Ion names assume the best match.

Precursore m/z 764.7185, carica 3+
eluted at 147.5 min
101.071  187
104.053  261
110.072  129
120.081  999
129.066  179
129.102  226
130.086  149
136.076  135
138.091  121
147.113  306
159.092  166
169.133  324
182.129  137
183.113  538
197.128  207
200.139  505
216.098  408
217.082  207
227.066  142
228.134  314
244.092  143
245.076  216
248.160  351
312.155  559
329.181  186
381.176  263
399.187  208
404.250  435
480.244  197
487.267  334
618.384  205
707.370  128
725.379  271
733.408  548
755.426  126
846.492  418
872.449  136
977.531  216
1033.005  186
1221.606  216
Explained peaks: 147.11 [y1] | 248.16 [y2] | 404.25 [y4] | 618.38 [y6] | 733.41 [y7] | 846.49 [y8] | 977.53 [y9] | 1221.61 [y11] | 1033.01 [y19^2] | 228.13 [b2] | 725.38 [b7] | 872.45 [b8] | 129.10 [y1-H2O] | 130.09 [y1-NH3] | 707.37 [b7-H2O] | 101.07 [a1] | 200.14 [a2] | 169.13 [int VP-CO] | 197.13 [int VP] | 216.10 [int QD-CO] | 217.08 [int DT] | 227.07 [int DE-H2O] | 244.09 [int QD] | 245.08 [int DE] | 312.16 [int PVD] | 399.19 [int PVDS] | 104.05 [M immonium] | 120.08 [F immonium]
ID: QVPVDSVFAQDEMIDTIGVTK
Assignment confidence: very high
Alternative assignments: none found
Modified residues: none | Elemental formula: C100H162N24O35S | Intensity explained: 77% | Backbone bonds with an ion: 11 of 20 | Source protein: 60S ribosomal protein L3, putative (bma-rpl-3, A0A158PYZ0) | Species: Brugia malayi | Precursor neutral mass: 2291.134 Da | Order not fixed by the main ion series: Q1-V2, P3-V7, A9-Q10, D11-E12, T16-I17, G18-V19

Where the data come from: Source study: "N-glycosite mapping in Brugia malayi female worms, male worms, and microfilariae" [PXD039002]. The analysed material came from Brugia malayi. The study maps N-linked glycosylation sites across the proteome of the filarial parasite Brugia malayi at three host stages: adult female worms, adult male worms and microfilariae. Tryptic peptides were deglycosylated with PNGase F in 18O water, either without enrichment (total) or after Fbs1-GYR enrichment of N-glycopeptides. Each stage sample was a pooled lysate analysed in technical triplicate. Sample details: material: whole worms; time: adult male; treatment: PNGase F deglycosylation in 18O water; extract: total tryptic peptides (no enrichment). enzyme=trypsin. The mass spectrometer used for acquisition was Q Exactive.